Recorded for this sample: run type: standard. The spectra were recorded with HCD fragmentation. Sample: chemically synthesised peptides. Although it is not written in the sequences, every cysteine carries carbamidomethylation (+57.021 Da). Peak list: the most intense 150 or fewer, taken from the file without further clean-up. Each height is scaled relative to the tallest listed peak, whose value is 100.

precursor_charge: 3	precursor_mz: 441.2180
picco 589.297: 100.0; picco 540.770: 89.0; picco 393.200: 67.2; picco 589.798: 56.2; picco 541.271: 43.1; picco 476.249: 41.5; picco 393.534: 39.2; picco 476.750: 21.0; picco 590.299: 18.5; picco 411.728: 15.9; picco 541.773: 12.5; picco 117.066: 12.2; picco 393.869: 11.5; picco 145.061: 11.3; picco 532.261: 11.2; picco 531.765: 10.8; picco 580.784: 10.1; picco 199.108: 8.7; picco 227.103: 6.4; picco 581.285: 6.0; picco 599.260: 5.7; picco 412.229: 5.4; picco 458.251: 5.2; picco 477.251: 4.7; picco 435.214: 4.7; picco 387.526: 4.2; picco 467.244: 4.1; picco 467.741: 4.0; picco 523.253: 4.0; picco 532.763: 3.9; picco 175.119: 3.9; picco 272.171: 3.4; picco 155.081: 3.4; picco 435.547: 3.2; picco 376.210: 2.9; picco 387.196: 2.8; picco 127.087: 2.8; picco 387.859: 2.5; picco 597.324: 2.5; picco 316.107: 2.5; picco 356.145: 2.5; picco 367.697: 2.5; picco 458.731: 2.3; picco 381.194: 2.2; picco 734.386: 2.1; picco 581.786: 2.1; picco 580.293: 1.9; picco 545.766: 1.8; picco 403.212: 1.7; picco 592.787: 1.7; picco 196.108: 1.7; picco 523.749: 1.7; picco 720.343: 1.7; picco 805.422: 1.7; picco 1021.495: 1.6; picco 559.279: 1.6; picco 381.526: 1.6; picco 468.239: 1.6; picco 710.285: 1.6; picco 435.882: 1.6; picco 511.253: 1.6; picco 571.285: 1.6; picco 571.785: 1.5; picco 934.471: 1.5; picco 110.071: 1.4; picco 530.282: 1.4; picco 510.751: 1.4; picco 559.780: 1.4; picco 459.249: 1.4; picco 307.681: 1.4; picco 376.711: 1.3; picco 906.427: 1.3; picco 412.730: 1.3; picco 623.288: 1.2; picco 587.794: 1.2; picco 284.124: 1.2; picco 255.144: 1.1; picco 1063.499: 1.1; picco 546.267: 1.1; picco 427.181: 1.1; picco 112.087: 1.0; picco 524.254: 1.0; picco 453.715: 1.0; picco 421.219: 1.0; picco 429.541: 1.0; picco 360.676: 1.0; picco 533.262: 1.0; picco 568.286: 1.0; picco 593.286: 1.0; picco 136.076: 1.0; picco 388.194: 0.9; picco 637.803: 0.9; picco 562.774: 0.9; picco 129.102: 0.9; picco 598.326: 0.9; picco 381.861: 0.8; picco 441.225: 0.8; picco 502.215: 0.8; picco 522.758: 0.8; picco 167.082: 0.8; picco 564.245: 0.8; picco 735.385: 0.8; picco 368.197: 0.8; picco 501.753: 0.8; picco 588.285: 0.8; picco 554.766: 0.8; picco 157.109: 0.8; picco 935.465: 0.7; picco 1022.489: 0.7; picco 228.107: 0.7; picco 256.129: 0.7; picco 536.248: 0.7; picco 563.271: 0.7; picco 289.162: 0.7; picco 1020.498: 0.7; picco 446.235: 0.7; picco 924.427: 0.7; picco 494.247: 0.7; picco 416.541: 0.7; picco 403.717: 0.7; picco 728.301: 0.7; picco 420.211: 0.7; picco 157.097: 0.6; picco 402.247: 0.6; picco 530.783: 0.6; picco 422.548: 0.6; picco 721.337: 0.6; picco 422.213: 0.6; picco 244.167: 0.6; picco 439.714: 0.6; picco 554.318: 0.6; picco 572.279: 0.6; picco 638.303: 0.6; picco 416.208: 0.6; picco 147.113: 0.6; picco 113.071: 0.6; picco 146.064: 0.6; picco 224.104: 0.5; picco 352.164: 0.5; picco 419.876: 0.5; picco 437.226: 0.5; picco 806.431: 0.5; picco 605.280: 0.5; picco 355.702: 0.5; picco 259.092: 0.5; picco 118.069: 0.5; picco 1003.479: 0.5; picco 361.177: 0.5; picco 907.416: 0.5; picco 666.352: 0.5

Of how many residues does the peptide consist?
11 residues in total.

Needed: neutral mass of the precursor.
1320.632 Da, obtained as 3 × (m/z − 1.00728).

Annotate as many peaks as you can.
175.119	y1
272.171	y2
458.251	y3
307.681	y4²⁺
376.210	y5²⁺
411.728	y6²⁺
476.249	y7²⁺
540.770	y8²⁺
589.297	y9²⁺
393.200	y9³⁺
422.213	y10³⁺
145.061	b2
157.109	y1-H2O
255.144	y2-NH3
597.324	y4-NH3
734.386	y5-NH3
367.697	y5-NH3²⁺
805.422	y6-NH3
403.212	y6-NH3²⁺
934.471	y7-NH3
467.244	y7-H2O²⁺
1063.499	y8-NH3
531.765	y8-H2O²⁺
532.261	y8-NH3²⁺
580.293	y9-H2O²⁺
580.784	y9-NH3²⁺
224.104	b3-H2O
117.066	a2
435.214	precursor-H2O³⁺
199.108	internal PE-CO
227.103	internal PE
259.092	internal EE
356.145	internal PEE
427.181	internal PEEA
494.247	internal EAHR
564.245	internal PEEAH
720.343	internal PEEAHR
110.071	imm(H)
112.087	imm(R-NH3)
118.069	a2 M+1
146.064	b2 M+1
228.107	internal PE M+1
368.197	y5-NH3²⁺ M+1
376.711	y5²⁺ M+1
393.534	y9³⁺ M+1
393.869	y9³⁺ M+2
403.717	y6-NH3²⁺ M+1
412.229	y6²⁺ M+1
412.730	y6²⁺ M+2
422.548	y10³⁺ M+1
435.547	precursor-H2O³⁺ M+1
435.882	precursor-H2O³⁺ M+2
476.750	y7²⁺ M+1
477.251	y7²⁺ M+2
532.763	y8-NH3²⁺ M+1
533.262	y8-NH3²⁺ M+2
541.271	y8²⁺ M+1
541.773	y8²⁺ M+2
581.285	y9-NH3²⁺ M+1
581.786	y9-NH3²⁺ M+2
589.798	y9²⁺ M+1
590.299	y9²⁺ M+2
598.326	y4-NH3 M+1
735.385	y5-NH3 M+1
806.431	y6-NH3 M+1

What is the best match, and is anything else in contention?
- GSPEEAHRWPR (prob. 99%)